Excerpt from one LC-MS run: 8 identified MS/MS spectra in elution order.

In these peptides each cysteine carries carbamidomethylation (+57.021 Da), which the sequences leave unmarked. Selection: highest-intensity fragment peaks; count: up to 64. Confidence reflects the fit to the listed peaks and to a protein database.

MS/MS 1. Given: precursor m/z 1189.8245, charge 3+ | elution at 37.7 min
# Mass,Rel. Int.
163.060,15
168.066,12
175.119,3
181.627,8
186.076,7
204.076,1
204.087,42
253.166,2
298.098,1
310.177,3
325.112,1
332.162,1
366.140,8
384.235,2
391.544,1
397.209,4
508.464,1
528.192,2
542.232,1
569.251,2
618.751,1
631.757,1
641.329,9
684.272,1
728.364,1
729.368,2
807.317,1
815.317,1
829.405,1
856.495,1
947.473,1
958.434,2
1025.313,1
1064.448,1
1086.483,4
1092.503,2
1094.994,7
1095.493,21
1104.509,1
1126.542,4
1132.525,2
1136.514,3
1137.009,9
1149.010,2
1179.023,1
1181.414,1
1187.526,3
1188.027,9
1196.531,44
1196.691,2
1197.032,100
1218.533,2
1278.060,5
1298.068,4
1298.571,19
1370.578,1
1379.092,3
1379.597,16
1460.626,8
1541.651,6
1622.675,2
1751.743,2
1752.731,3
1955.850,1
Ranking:
* LRNPCTSEQN(HexNAc2Hex6)CTSPFSYK [90%]
Monoisotopic mass: 3566.4434 Da; Error: +2.3 ppm
Annotated peaks: 310.18 -> y(2); 397.21 -> y(3); 728.36 -> y(6); 384.24 -> b(3); 641.33 -> b(5); 829.41 -> b(7); 958.43 -> b(8); 1086.48 -> b(9); 253.17 -> b(2)-NH3; 168.07 -> HexNAc-2H2O; 186.08 -> HexNAc-H2O; 204.09 -> HexNAc; 366.14 -> HexHexNAc; 528.19 -> Hex2HexNAc; 1094.99 -> Y0^2+; 1196.53 -> Y1^2+; 1298.07 -> Y2^2+; 1379.09 -> Y3^2+; 332.16 -> internal-SPF; 1197.03 -> Y1^2+ M+1

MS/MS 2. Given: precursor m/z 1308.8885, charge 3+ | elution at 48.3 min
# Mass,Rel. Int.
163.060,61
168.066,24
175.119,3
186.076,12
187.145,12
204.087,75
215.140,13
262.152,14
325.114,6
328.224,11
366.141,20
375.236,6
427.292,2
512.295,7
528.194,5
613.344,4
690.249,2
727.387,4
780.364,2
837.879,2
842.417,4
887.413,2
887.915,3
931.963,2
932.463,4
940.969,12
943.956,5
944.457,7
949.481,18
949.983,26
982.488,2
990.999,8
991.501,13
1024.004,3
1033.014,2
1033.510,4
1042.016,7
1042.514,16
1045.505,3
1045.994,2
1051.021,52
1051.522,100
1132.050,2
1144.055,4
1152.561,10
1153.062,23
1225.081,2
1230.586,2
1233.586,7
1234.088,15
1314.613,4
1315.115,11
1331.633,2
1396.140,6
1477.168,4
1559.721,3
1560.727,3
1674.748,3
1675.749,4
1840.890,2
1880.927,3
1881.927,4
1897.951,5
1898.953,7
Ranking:
* TILVDNNTWNNTHISR + an N-glycan of composition HexNAc2Hex10 (+2026.687 Da) (site open) [90%]
Annotated peaks: 175.12 -> y(1); 262.15 -> y(2); 375.24 -> y(3); 512.30 -> y(4); 613.34 -> y(5); 727.39 -> y(6); 842.42 -> y(14)^2+; 215.14 -> b(2); 328.22 -> b(3); 427.29 -> b(4); 187.15 -> a(2); 168.07 -> HexNAc-2H2O; 186.08 -> HexNAc-H2O; 204.09 -> HexNAc; 366.14 -> HexHexNAc; 528.19 -> Hex2HexNAc; 949.48 -> Y0^2+; 1051.02 -> Y1^2+; 1152.56 -> Y2^2+; 1233.59 -> Y3^2+; 1314.61 -> Y4^2+; 1897.95 -> Y0; 949.98 -> Y0^2+ M+1; 1051.52 -> Y1^2+ M+1; 1153.06 -> Y2^2+ M+1; 1234.09 -> Y3^2+ M+1; 1315.12 -> Y4^2+ M+1; 1898.95 -> Y0 M+1

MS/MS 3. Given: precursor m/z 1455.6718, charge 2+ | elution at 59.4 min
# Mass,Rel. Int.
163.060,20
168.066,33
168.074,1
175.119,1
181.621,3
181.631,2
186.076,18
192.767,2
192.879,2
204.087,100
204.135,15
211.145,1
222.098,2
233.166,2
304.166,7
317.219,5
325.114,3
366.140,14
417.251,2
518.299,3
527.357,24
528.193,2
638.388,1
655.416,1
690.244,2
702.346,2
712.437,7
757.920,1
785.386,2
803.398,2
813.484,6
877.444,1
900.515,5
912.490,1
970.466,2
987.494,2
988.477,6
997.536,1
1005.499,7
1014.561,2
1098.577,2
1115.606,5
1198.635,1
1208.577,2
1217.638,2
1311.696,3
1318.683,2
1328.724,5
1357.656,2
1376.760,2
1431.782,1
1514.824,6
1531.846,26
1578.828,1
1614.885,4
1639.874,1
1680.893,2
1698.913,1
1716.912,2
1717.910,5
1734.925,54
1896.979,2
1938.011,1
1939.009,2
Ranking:
* GVFITN(HexNAc2Hex6)STGQPLIGK [90%]
Monoisotopic mass: 2909.3163 Da; Error: +4.4 ppm
Annotated peaks: 204.14 -> y(2); 317.22 -> y(3); 527.36 -> y(5); 655.42 -> y(6); 712.44 -> y(7); 813.48 -> y(8); 900.52 -> y(9); 1014.56 -> y(10); 1115.61 -> y(11); 304.17 -> b(3); 417.25 -> b(4); 518.30 -> b(5); 877.44 -> b(9); 1005.50 -> b(10); 1328.72 -> b(13); 638.39 -> y(6)-NH3; 997.54 -> y(10)-NH3; 1098.58 -> y(11)-NH3; 702.35 -> b(7)-NH3; 803.40 -> b(8)-NH3; 987.49 -> b(10)-H2O; 988.48 -> b(10)-NH3; 1311.70 -> b(13)-NH3; 168.07 -> HexNAc-2H2O; 186.08 -> HexNAc-H2O; 204.09 -> HexNAc; 366.14 -> HexHexNAc; 528.19 -> Hex2HexNAc; 1531.85 -> Y0; 1734.93 -> Y1; 1938.01 -> Y2; 211.15 -> internal-PL; 1939.01 -> Y2 M+1

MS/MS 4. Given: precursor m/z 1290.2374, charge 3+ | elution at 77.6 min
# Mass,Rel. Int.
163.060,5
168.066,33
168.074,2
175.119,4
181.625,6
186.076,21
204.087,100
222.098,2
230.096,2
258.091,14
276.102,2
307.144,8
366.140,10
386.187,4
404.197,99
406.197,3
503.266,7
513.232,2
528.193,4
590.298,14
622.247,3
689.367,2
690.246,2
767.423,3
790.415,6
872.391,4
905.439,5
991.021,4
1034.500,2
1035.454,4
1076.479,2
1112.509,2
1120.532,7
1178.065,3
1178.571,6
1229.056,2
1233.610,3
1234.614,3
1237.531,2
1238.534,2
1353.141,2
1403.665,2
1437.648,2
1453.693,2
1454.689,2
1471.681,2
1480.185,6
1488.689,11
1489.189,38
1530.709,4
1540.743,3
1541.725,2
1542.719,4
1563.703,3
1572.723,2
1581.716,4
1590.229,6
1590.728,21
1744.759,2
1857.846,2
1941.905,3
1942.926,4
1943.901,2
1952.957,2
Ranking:
* N(HexNAc2Hex3)GTSFDIHYGSGSLSGYLSQDTVSVPCK [90%]
Monoisotopic mass: 3867.6779 Da; Error: +3.2 ppm
Annotated peaks: 307.14 -> y(2); 404.20 -> y(3); 503.27 -> y(4); 590.30 -> y(5); 689.37 -> y(6); 790.42 -> y(7); 905.44 -> y(8); 1120.53 -> y(10); 1233.61 -> y(11); 1453.69 -> y(13); 1540.74 -> y(14); 1178.07 -> y(22)^2+; 622.25 -> b(6); 872.39 -> b(8); 1035.45 -> b(9); 386.19 -> y(3)-H2O; 1229.06 -> b(24)-NH3^2+; 168.07 -> HexNAc-2H2O; 186.08 -> HexNAc-H2O; 204.09 -> HexNAc; 366.14 -> HexHexNAc; 528.19 -> Hex2HexNAc; 1488.69 -> Y0^2+; 1590.23 -> Y1^2+; 230.10 -> internal-PC-CO; 258.09 -> internal-PC; 1178.57 -> y(22)^2+ M+1; 1234.61 -> y(11) M+1; 1454.69 -> y(13) M+1; 1489.19 -> Y0^2+ M+1

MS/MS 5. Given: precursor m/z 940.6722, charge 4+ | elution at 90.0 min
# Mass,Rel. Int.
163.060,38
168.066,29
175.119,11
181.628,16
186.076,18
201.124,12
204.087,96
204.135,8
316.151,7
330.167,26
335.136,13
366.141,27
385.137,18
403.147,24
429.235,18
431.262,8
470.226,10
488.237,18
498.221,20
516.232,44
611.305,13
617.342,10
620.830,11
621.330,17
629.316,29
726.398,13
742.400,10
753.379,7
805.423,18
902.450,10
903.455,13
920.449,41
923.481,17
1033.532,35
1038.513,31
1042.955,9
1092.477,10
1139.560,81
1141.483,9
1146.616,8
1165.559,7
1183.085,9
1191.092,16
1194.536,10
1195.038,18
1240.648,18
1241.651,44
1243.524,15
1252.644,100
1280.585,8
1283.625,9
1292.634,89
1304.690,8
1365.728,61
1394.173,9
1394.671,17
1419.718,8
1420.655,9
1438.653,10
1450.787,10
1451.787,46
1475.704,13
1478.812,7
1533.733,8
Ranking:
* YHYN(HexNAc2Hex6)ASLLDGTLLDSTWNLGK [90%]
Monoisotopic mass: 3758.6456 Da; Error: +3.7 ppm
Annotated peaks: 204.14 -> y(2); 431.26 -> y(4); 617.34 -> y(5); 805.42 -> y(7); 920.45 -> y(8); 1033.53 -> y(9); 1146.62 -> y(10); 1304.69 -> y(12); 1419.72 -> y(13); 168.07 -> HexNAc-2H2O; 186.08 -> HexNAc-H2O; 204.09 -> HexNAc; 366.14 -> HexHexNAc; 1191.09 -> Y0^2+; 1292.63 -> Y1^2+; 1394.17 -> Y2^2+; 316.15 -> internal-LDS; 429.24 -> internal-SLLD; 1394.67 -> Y2^2+ M+1

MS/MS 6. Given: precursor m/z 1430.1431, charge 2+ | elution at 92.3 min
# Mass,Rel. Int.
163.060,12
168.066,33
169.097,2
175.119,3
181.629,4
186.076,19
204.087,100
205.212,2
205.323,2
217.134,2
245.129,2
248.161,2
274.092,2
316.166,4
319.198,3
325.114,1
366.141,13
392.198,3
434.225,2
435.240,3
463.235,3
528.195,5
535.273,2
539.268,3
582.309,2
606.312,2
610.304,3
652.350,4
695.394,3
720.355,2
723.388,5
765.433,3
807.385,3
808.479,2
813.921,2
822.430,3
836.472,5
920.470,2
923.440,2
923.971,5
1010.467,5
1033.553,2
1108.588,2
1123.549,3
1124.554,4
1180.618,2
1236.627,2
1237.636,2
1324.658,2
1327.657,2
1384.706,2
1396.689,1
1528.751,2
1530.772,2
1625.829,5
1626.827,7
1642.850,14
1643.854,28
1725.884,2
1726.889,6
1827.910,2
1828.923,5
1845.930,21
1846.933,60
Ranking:
* APFFFLLSN(HexNAc2Hex5)ATDATK [90%]
Monoisotopic mass: 2858.2631 Da; Error: +3.0 ppm
Annotated peaks: 248.16 -> y(2); 319.20 -> y(3); 434.23 -> y(4); 535.27 -> y(5); 606.31 -> y(6); 720.36 -> y(7); 807.39 -> y(8); 920.47 -> y(9); 1033.55 -> y(10); 1180.62 -> y(11); 169.10 -> b(2); 316.17 -> b(3); 463.24 -> b(4); 610.30 -> b(5); 723.39 -> b(6); 836.47 -> b(7); 1108.59 -> b(10); 1324.66 -> b(12); 435.24 -> a(4); 582.31 -> a(5); 695.39 -> a(6); 808.48 -> a(7); 168.07 -> HexNAc-2H2O; 186.08 -> HexNAc-H2O; 204.09 -> HexNAc; 366.14 -> HexHexNAc; 528.20 -> Hex2HexNAc; 1642.85 -> Y0; 1845.93 -> Y1; 217.13 -> internal-PF-CO; 245.13 -> internal-PF; 392.20 -> internal-PFF; 539.27 -> internal-PFFF; 652.35 -> internal-PFFFL; 765.43 -> internal-PFFFLL; 1643.85 -> Y0 M+1

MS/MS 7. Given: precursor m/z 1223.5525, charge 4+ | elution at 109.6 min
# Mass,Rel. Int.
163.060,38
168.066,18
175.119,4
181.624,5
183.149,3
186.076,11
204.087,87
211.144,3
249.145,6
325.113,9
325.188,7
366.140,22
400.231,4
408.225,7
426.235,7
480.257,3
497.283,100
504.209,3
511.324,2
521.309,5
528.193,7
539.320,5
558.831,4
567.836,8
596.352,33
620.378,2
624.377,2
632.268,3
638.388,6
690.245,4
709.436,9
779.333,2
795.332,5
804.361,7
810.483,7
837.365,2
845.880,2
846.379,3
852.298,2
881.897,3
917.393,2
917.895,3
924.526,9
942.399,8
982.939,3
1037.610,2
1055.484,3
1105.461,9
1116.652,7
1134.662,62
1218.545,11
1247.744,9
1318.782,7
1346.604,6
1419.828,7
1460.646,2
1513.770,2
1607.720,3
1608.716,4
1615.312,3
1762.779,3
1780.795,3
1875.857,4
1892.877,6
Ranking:
* YPQDYQFYIQN(HexNAc2Hex9)FTALPLNTIVPPQR [90%]
Monoisotopic mass: 4890.1680 Da; Error: +2.6 ppm
Annotated peaks: 175.12 -> y(1); 400.23 -> y(3); 497.28 -> y(4); 249.15 -> y(4)^2+; 596.35 -> y(5); 709.44 -> y(6); 810.48 -> y(7); 924.53 -> y(8); 1037.61 -> y(9); 1134.66 -> y(10); 567.84 -> y(10)^2+; 1247.74 -> y(11); 624.38 -> y(11)^2+; 1318.78 -> y(12); 1419.83 -> y(13); 504.21 -> b(4); 795.33 -> b(6); 942.40 -> b(7); 1105.46 -> b(8); 1218.55 -> b(9); 1346.60 -> b(10); 1460.65 -> b(11); 1607.72 -> b(12); 1892.88 -> b(15); 480.26 -> y(4)-NH3; 1116.65 -> y(10)-H2O; 558.83 -> y(10)-H2O^2+; 1762.78 -> b(14)-NH3; 1875.86 -> b(15)-NH3; 168.07 -> HexNAc-2H2O; 186.08 -> HexNAc-H2O; 204.09 -> HexNAc; 366.14 -> HexHexNAc; 528.19 -> Hex2HexNAc; 1513.77 -> Y0^2+; 1615.31 -> Y1^2+; 183.15 -> internal-LP-CO; 211.14 -> internal-LP; 325.19 -> internal-PLN; 426.24 -> internal-PLNT; 539.32 -> internal-PLNTI; 632.27 -> internal-PQDYQ; 638.39 -> internal-PLNTIV; 779.33 -> internal-PQDYQF; 1608.72 -> b(12) M+1

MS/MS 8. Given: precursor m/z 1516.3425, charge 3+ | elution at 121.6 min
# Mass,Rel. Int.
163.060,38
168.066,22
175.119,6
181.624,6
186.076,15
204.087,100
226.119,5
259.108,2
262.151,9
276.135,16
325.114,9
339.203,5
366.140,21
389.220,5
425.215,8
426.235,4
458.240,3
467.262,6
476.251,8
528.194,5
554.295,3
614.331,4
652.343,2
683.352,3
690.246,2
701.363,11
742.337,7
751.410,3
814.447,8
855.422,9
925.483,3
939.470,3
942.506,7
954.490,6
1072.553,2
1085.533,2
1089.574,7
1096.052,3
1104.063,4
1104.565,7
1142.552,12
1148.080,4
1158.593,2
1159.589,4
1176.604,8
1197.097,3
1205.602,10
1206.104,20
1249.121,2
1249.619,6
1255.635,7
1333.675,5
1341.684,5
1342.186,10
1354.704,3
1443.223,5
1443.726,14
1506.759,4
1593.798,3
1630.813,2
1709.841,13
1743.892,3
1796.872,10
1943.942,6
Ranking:
* FQISPQLQFSPEEVLGMVLN(HexNAc2Hex9)YSR [90%]
Monoisotopic mass: 4545.9865 Da; Error: +4.2 ppm
Annotated peaks: 175.12 -> y(1); 262.15 -> y(2); 425.22 -> y(3); 652.34 -> y(5); 751.41 -> y(6); 939.47 -> y(8); 1506.76 -> y(13); 1593.80 -> y(14); 1104.06 -> y(19)^2+; 276.14 -> b(2); 389.22 -> b(3); 476.25 -> b(4); 701.36 -> b(6); 814.45 -> b(7); 942.51 -> b(8); 1089.57 -> b(9); 1176.60 -> b(10); 1630.81 -> b(14); 1743.89 -> b(15); 259.11 -> b(2)-NH3; 458.24 -> b(4)-H2O; 683.35 -> b(6)-H2O; 925.48 -> b(8)-NH3; 1072.55 -> b(9)-NH3; 1158.59 -> b(10)-H2O; 1159.59 -> b(10)-NH3; 168.07 -> HexNAc-2H2O; 186.08 -> HexNAc-H2O; 204.09 -> HexNAc; 366.14 -> HexHexNAc; 528.19 -> Hex2HexNAc; 1341.68 -> Y0^2+; 1443.22 -> Y1^2+; 226.12 -> internal-PQ; 339.20 -> internal-PQL; 426.24 -> internal-QISP; 467.26 -> internal-PQLQ; 614.33 -> internal-PQLQF; 1104.57 -> y(19)^2+ M+1; 1342.19 -> Y0^2+ M+1; 1443.73 -> Y1^2+ M+1

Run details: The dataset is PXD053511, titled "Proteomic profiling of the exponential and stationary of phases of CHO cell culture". The sample originates from Cricetulus griseus. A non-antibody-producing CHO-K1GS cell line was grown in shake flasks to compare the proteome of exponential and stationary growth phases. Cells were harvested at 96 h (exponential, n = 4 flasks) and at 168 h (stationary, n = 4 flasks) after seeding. The sample: strain: CHO-K1GS (non-antibody producing); material: cell pellet; medium: CD FortiCHO with 4 mM L-glutamine; treatment: cycloheximide before harvest; dose: 100 µg/ml for 5 min; time: 96 h (exponential phase). Digestion protease: trypsin. Tandem mass spectra were obtained on Orbitrap Eclipse by means of HCD fragmentation.